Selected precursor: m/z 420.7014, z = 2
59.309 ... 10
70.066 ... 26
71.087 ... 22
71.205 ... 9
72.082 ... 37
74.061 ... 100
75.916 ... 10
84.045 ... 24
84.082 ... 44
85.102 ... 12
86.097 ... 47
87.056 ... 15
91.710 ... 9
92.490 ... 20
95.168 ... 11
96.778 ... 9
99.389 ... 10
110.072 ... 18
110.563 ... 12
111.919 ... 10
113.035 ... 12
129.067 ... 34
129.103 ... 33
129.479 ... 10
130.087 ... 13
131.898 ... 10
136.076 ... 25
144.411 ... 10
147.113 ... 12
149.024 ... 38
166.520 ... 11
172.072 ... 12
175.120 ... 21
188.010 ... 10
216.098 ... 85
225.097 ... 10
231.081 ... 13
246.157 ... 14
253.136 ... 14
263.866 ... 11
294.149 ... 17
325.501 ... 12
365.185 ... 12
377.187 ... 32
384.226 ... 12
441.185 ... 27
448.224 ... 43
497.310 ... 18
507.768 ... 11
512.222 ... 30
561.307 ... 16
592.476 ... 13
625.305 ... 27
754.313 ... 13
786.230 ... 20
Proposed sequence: QSLM(ox)AM(ox)K - 99%
Theoretical neutral mass: 839.3881 Da
Precursor error: +0.2 ppm
Share of listed intensity explained: 35%
Bonds covered: 5 of 6
Protein's organism: Sparus aurata
Precursor neutral mass: 839.388 Da
Interpreted peaks:
216.098,b2
86.097,Imm-L/I
84.082,Imm-K-NH3
448.224,y4-CH4SO
129.103,y1-H2O
512.222,y4
625.305,y5
84.045,Imm-Q-NH3
294.149,y2
561.307,y5-CH4SO
130.087,y1-NH3
365.185,y3
147.113,y1

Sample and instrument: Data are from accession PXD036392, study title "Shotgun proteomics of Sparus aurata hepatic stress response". The origin of the sample is Sparus aurata. Experimental condition: material: liver; trial: overcrowding; time: 54 days. The digest was prepared with trypsin. Acquired on Q Exactive.